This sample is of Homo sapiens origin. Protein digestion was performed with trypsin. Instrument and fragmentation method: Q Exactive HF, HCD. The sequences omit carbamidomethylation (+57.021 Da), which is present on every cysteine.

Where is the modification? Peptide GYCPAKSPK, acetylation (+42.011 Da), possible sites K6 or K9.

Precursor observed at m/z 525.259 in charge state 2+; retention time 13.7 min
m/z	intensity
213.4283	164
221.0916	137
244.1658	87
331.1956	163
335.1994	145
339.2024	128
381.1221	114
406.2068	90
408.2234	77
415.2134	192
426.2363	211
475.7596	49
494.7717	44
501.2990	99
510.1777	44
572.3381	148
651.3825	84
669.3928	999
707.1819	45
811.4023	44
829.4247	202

Agreement with y2 at 244.1658 and y3 at 331.1956 is found for K6 but not for K9. Answer: K6 (GYCPAK(+42.01)SPK).

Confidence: 0.99
Fragment assignments: y2 +PK = 244.17; y3 +S = 331.20; y4 +K(+42.01) = 501.30; y5 +A = 572.34; y6 +P = 669.39; y6^2 = 335.20; y7 +C = 829.42; y7^2 = 415.21; b2 +GY = 221.09; b3 +C = 381.12; y6-H2O = 651.38; y7-H2O = 811.40; y7-H2O^2 = 406.21; int(PAK(+42.01)) = 339.20; int(PAK(+42.01)S) = 426.24